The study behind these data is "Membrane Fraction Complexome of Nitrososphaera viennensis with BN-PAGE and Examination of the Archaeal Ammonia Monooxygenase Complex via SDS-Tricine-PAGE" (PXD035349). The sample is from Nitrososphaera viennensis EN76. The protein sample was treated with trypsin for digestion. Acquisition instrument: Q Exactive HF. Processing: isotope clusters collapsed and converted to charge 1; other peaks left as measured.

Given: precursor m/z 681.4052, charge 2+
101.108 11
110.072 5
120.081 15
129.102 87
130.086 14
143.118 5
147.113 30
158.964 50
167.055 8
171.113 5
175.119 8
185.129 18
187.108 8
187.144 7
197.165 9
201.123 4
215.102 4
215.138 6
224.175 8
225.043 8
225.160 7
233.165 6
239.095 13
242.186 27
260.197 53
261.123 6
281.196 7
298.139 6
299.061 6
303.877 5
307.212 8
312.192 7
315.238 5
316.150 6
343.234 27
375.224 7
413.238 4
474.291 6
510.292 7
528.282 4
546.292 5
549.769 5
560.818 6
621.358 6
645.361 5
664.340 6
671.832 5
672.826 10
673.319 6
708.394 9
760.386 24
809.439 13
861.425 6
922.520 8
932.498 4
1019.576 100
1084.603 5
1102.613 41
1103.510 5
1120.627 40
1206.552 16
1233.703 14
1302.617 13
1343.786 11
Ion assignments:
* 101.108 = a1
* 120.081 = immonium F
* 129.102 = y1-H2O
* 130.086 = y1-NH3
* 147.113 = y1
* 187.108 = int. VD-CO
* 187.144 = int. LT-CO
* 215.102 = int. VD
* 215.138 = int. LT
* 224.175 = b2-H2O
* 225.160 = b2-NH3
* 242.186 = b2
* 260.197 = y2
* 312.192 = int. LTP
* 315.238 = a3
* 343.234 = b3
* 375.224 = y3
* 413.238 = int. TPLT
* 474.291 = y4
* 510.292 = y9²⁺
* 546.292 = int. PLTSF
* 560.818 = y10²⁺
* 621.358 = y5
* 645.361 = int. PLTSFV
* 708.394 = y6
* 809.439 = y7
* 922.520 = y8
* 1019.576 = y9
* 1084.603 = b10-H2O
* 1102.613 = b10
* 1120.627 = y10
* 1233.703 = y11
Potential peptides:
  KLTPLTSFVDIK - 0.99
Monoisotopic mass: 1360.7966 Da; Bond coverage: 11 of 11; Observed mass: 1360.796 Da